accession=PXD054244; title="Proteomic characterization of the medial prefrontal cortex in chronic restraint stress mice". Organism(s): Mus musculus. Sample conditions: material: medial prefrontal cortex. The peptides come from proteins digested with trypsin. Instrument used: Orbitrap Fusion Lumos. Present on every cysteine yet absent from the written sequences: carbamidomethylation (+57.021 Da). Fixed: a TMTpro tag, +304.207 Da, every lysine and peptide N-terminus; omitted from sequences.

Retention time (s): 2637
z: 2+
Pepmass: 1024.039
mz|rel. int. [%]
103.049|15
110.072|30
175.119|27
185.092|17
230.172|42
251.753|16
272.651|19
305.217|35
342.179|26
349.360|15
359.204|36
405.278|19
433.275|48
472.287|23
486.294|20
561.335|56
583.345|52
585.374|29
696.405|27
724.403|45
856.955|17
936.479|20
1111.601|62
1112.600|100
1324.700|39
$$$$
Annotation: 175.12 (y1), 185.09 (int(PS)), 305.22 (cleaved tag), 342.18 (y3-NH3), 359.20 (y3), 405.28 (a1), 433.28 (b1), 472.29 (y4), 561.34 (b2), 585.37 (y5), 696.41 (a3), 724.40 (b3), 936.48 (b5), 1111.60 (y9)
Suggested sequence: QQYPDWNPEILPSR, probability 0.99
Modified residues: only the fixed ones
Chemical formula: C87[13C]7H140N22[15N]2O27
Monoisotopic mass: 2046.0495 Da
Explained intensity: 56%
Bonds covered: 8 of 13
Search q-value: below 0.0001
Neutral mass: 2046.063 Da
Residues whose order the peaks leave open: P4-D5, W6-E9, P12-S13